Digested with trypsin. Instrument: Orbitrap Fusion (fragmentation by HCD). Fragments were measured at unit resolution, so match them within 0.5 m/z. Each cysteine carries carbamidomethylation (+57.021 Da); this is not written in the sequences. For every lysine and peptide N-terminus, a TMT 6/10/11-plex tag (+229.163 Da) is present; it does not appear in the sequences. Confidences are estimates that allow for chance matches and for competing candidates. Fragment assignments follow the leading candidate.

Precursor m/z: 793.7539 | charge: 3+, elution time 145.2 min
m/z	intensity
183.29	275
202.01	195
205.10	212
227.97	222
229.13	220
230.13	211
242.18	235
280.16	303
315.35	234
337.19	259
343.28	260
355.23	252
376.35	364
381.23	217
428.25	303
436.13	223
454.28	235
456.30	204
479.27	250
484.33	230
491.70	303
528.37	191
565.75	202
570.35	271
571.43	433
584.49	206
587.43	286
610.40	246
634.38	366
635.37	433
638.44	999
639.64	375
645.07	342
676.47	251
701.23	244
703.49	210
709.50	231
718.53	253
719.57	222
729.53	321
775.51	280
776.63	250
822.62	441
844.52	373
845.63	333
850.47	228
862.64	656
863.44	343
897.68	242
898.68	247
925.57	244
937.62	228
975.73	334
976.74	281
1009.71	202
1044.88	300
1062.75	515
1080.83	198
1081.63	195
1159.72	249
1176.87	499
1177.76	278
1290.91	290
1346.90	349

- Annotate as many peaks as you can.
  y2 280.16
a1 315.35
y3 337.19
b1 343.28
y4 436.13
b2 456.30
b3 571.43
y6 634.38
b11²⁺ 709.50
b4 718.53
b5 775.51
b6-H2O 844.52
b6 862.64
y8 863.44
b7 975.73
b8 1062.75
b9-NH3 1159.72
b9 1176.87
b9+i 1177.76

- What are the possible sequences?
  LLDFGSLSNLQVTQPTVGM(+15.99)N
Reliability: confident, 99%

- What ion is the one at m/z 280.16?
  At m/z 280.16: y2, corresponding to the last 2 residues (MN), charge 1+.

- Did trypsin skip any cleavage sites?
  Zero missed sites.